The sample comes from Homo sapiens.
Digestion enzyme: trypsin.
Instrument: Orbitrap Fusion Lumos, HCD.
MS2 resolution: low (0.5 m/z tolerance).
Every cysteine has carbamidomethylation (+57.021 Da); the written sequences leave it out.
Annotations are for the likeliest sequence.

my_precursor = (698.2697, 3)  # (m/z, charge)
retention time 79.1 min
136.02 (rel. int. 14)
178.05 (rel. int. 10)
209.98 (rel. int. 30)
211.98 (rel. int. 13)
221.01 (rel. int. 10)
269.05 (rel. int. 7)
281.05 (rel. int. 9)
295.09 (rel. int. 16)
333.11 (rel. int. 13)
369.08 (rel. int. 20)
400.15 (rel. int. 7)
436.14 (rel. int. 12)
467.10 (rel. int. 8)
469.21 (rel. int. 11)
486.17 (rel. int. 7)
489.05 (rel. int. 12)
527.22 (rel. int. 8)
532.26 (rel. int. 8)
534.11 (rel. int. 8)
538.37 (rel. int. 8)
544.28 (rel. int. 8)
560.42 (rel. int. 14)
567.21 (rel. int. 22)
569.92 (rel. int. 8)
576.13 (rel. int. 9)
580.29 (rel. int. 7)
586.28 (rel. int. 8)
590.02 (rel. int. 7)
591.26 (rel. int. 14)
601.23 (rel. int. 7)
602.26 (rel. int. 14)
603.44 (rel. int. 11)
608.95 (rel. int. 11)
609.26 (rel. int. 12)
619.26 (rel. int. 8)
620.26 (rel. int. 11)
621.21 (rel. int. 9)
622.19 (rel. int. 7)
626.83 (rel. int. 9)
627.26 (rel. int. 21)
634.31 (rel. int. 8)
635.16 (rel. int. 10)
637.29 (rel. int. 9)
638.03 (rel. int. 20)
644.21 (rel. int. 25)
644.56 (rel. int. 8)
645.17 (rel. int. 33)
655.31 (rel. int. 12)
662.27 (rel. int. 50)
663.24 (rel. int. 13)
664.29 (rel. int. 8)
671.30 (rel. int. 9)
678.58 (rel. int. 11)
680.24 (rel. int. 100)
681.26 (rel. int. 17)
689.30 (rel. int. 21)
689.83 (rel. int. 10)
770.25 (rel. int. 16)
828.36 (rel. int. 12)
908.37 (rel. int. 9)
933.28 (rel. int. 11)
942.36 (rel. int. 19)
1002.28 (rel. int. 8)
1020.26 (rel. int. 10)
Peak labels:
imm(Y): 136.02
b3: 295.09
y4: 436.14
b9^2: 467.10
y5: 567.21
b11^2: 576.13
y11^2: 662.27
y6: 681.26
b8: 770.25
y7: 828.36
b9: 933.28
y8: 942.36
b10-H2O: 1002.28
b10: 1020.26
Best candidate: [+43.0058]-GGHMDDGGYSMNFNMSSSR
Probability: 70%
Observed mass: 2091.787 Da